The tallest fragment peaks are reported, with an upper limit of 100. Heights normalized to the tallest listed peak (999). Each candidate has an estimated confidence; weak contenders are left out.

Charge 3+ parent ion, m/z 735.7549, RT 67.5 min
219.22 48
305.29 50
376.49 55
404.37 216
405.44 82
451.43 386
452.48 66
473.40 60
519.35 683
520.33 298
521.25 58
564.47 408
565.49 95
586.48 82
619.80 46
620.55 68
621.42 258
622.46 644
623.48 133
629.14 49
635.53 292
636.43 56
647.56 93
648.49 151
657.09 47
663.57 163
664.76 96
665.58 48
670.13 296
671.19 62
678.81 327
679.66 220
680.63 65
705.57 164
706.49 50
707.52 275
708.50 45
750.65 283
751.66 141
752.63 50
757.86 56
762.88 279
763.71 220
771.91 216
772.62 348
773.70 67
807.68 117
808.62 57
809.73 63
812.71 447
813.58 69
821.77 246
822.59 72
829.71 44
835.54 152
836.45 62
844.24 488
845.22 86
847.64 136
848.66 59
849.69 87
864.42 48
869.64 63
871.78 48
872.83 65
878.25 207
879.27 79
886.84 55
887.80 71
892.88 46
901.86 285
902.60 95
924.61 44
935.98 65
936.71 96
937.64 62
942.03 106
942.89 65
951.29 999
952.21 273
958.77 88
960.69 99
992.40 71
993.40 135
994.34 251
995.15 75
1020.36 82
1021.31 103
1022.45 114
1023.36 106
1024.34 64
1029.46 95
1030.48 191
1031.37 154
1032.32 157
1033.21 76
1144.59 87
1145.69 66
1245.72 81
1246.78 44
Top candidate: (+304.21)-VDQSILTGESVSVIK(+304.21) and a sodium ion in place of a proton (+21.982 Da), position not fixed by the fragments (strong)
Peak labels:
451.43	y1
564.47	y2
663.57	y3
750.65	y4
849.69	y5
936.71	y6
1144.59	y8
1245.72	y9
844.24	y13²⁺
901.86	y14²⁺
404.37	b1
519.35	b2
647.56	b3
847.64	b5
960.69	b6
635.53	b9²⁺
678.81	b10²⁺
771.91	b12²⁺
821.77	b13²⁺
878.25	b14²⁺
670.13	b10-H2O²⁺
812.71	b13-H2O²⁺
405.44	b1 iso1
452.48	y1 iso1
520.33	b2 iso1
565.49	y2 iso1
751.66	y4 iso1
848.66	b5 iso1
937.64	y6 iso1
1145.69	y8 iso1
1246.78	y9 iso1

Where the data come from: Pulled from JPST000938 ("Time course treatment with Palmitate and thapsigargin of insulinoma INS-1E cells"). The sample derives from Rattus rattus. Recorded for this sample: material: INS-1E insulinoma cells; strain: INS-1E. The protease here was trypsin. Acquisition: CID on LTQ Orbitrap Velos. Expect fragment mass errors of up to 0.5 m/z.